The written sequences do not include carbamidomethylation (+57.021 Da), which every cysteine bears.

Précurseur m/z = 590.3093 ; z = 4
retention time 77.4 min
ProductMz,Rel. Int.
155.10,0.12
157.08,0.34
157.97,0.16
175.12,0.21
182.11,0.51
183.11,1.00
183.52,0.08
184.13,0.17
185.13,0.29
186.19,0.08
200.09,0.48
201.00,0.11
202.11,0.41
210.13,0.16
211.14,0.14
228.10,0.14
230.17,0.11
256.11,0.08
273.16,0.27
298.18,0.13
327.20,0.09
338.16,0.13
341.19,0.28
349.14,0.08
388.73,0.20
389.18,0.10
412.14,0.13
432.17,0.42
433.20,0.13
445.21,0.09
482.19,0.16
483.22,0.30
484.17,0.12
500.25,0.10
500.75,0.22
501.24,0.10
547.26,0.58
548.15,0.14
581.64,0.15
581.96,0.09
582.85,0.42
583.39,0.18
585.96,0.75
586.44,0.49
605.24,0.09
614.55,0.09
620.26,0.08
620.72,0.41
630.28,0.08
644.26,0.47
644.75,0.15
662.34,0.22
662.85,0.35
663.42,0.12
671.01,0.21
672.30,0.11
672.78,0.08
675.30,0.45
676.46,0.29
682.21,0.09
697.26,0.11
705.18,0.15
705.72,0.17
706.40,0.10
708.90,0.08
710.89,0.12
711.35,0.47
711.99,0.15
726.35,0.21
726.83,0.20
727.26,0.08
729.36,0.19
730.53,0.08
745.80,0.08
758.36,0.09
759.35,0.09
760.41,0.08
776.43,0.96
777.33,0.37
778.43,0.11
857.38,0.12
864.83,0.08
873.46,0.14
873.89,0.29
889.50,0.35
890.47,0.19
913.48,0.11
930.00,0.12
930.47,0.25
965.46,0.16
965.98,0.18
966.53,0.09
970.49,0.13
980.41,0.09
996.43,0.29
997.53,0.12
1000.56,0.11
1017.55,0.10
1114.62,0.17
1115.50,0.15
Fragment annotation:
- y1 +R, 175.12
- y3 +QE, 432.17
- y4 +D, 547.26
- y5 +K, 675.30
- y6 +T, 776.43
- y7 +L, 889.50
- y8 +Q, 1017.55
- y11 2+ +PND, 672.30
- y12 2+ +F, 745.80
- y14 2+ +VR, 873.46
- y14 3+, 582.85
- y15 2+ +I, 930.47
- y15 3+, 620.72
- y16 2+ +A, 965.98
- y16 3+, 644.26
- y18 3+ +SN, 711.35
- b2 +QV, 228.10
- b5 +SNA, 500.25
- y1-H2O, 157.08
- y6-H2O, 758.36
- y8-NH3, 1000.56
- b2-H2O, 210.13
- b3-NH3, 298.18
- b5-NH3, 483.22
- a2, 200.09
- prec-H2O 4+, 585.96
- y3 iso1, 433.20
- b5-NH3 iso1, 484.17
- y4 iso1, 548.15
- y6 iso1, 777.33
- y7 iso1, 890.47
Peptide: QVSNAIVRFPNDQLTKDQER, 99%
Share of listed intensity explained: 44%
Organism: Mus musculus
Observed mass: 2357.208 Da
Order taken from the database: Q1-V2, S3-N4, V7-R8, P10-D12, Q18-E19

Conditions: The sample material stems from Mus musculus. Digested with trypsin. Fragment tolerance: 0.5 m/z.